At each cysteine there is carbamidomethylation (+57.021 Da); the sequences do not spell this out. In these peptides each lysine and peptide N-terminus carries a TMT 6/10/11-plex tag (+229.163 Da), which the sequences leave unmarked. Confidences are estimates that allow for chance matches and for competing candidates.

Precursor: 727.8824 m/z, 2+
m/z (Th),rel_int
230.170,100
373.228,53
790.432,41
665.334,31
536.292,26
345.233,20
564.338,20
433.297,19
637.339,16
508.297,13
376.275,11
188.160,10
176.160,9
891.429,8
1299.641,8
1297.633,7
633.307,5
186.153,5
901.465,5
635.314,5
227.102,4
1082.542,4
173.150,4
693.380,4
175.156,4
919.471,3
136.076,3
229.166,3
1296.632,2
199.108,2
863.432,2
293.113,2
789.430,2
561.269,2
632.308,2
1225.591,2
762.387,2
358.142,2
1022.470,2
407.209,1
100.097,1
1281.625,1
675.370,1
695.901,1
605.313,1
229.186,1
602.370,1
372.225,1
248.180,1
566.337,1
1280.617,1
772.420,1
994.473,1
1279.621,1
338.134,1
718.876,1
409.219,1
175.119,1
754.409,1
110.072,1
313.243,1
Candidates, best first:
1. E[Methyl]YEPEMGK (90%)
Elemental formula: C59[13C]8H105N11[15N]2O20S | Precursor mass error: -1.8 ppm | Backbone bonds with an ion: 7 of 7 | Stretches of unproven order: none
Peaks accounted for: 376.275 y1, 433.297 y2, 564.338 y3, 693.380 y4, 790.432 y5, 919.471 y6, 1082.542 y7, 373.228 b1, 536.292 b2, 665.334 b3, 762.387 b4, 891.429 b5, 1022.470 b6, 675.370 y4-H2O, 772.420 y5-H2O, 901.465 y6-H2O, 345.233 a1, 508.297 a2, 637.339 a3, 863.432 a5, 994.473 a6, 718.876 p-H2O++, 199.108 EP-CO internal, 227.102 EP internal, 293.113 YE internal, 358.142 PEM internal, 136.076 immonium Y, 230.170 cleaved tag

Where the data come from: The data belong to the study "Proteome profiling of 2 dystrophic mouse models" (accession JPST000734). The sample was sourced from Mus musculus. Conditions of this sample: strain: C57BL/6 background; material: tibialis anterior muscle; health: mixed: healthy and Duchenne muscular dystrophy models; multiplexed genotypes: wild type, mdx, mdx52 (3 mice each); fraction: IEF fraction 56. The peptides come from proteins digested with trypsin. Instrument: Q Exactive (fragmentation by HCD).